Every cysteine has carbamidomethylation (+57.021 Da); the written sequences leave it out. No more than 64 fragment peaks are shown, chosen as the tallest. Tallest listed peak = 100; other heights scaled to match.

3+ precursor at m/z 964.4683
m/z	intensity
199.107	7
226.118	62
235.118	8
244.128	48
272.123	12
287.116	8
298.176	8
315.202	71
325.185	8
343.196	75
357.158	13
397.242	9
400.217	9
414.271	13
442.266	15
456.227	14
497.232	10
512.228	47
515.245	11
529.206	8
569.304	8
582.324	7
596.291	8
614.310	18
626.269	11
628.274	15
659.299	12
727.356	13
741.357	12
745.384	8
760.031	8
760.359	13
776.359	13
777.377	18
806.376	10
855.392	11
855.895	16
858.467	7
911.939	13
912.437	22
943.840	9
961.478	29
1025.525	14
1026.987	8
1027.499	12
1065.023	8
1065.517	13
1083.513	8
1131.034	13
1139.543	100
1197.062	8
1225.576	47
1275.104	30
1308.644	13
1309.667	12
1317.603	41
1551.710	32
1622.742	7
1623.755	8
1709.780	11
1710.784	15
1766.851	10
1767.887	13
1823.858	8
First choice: VSGVVGDPQMVLSAPHPGLSEAHNPAGHM - confident
Chemical formula: C124H195N37O39S2
Bond coverage: 16 of 28
Order taken from the database: V1-G3, P8-Q9, P15-H16, P17-A22, P25-G27, H28-M29
Labelled peaks: b3-18 = 226.118 | internal PH = 235.118 | b3 = 244.128 | internal VGD = 272.123 | y2 = 287.116 | a4 = 315.202 | b4-18 = 325.185 | b4 = 343.196 | internal PQM = 357.158 | a5 = 414.271 | b5 = 442.266 | internal PQMV = 456.227 | y5 = 512.228 | b7 = 614.310 | y6 = 626.269 | y13(2+) = 659.299 | y15(2+) = 776.359 | y17(2+) = 855.392 | y17(2+) iso1 = 855.895 | y18(2+) = 911.939 | y18(2+) iso1 = 912.437 | y19(2+) = 961.478 | y20(2+) = 1026.987 | b22(2+) = 1065.023 | b22(2+) iso1 = 1065.517 | y22-17(2+) = 1131.034 | y22(2+) = 1139.543 | y23(2+) = 1197.062 | y24(2+) = 1225.576 | y25(2+) = 1275.104 | y13 = 1317.603 | y15 = 1551.710 | y16 = 1622.742 | y16 iso1 = 1623.755 | y17 = 1709.780 | y17 iso1 = 1710.784

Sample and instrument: The sample comes from Homo sapiens. The fragments were produced by HCD.